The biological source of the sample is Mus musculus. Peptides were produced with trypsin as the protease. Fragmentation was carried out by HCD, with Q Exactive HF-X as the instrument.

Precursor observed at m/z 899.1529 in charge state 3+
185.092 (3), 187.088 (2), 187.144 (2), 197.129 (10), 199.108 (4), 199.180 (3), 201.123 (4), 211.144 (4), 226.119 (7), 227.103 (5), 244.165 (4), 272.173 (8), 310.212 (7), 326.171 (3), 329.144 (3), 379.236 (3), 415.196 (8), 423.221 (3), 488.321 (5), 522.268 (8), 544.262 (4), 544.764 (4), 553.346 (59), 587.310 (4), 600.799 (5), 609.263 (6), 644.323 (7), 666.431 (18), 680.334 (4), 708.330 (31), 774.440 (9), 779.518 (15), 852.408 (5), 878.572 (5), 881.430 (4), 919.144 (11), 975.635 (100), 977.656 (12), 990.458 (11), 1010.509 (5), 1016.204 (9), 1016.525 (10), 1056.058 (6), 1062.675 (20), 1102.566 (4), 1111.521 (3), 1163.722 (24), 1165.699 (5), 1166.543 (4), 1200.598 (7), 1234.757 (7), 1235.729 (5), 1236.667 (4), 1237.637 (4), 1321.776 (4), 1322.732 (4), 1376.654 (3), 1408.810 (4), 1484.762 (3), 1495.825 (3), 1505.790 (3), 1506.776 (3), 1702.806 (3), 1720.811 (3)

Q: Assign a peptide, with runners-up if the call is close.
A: DAPTSHVPQGPLSSSATSPVLLPALPR, probability 0.99

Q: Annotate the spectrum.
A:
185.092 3 int SP
187.088 2 n/a
187.144 2 n/a
197.129 10 int VP
199.108 4 int PT
199.180 3 n/a
201.123 4 int LS
211.144 4 int PL
226.119 7 int PQ
227.103 5 n/a
244.165 4 n/a
272.173 8 y2+
310.212 7 int PVL
326.171 3 n/a
329.144 3 n/a
379.236 3 int PALP
415.196 8 n/a
423.221 3 n/a
488.321 5 y9++
522.268 8 int PTSHV
544.262 4 b11++
544.764 4 b11++ M+1
553.346 59 y5+
587.310 4 n/a
600.799 5 b12++
609.263 6 b6+
644.323 7 b13++
666.431 18 y6+
680.334 4 a7+
708.330 31 b7+
774.440 9 n/a
779.518 15 y7+
852.408 5 b18-NH3++
878.572 5 y8+
881.430 4 n/a
919.144 11 n/a
975.635 100 y9+
977.656 12 n/a
990.458 11 b10+
1010.509 5 n/a
1016.204 9 n/a
1016.525 10 n/a
1056.058 6 n/a
1062.675 20 y10+
1102.566 4 n/a
1111.521 3 n/a
1163.722 24 y11+
1165.699 5 n/a
1166.543 4 n/a
1200.598 7 b12+
1234.757 7 y12+
1235.729 5 n/a
1236.667 4 n/a
1237.637 4 n/a
1321.776 4 y13+
1322.732 4 n/a
1376.654 3 n/a
1408.810 4 y14+
1484.762 3 n/a
1495.825 3 y15+
1505.790 3 n/a
1506.776 3 n/a
1702.806 3 b18-H2O+
1720.811 3 b18+

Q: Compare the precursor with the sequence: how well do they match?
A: The expected m/z is 899.1520, making the error +1.0 ppm.

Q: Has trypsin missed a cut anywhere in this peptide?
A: Missed sites: 0.

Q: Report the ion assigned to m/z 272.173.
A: The annotation at m/z 272.173 is y2+, which stands for the last 2 residues (PR), charge 1+.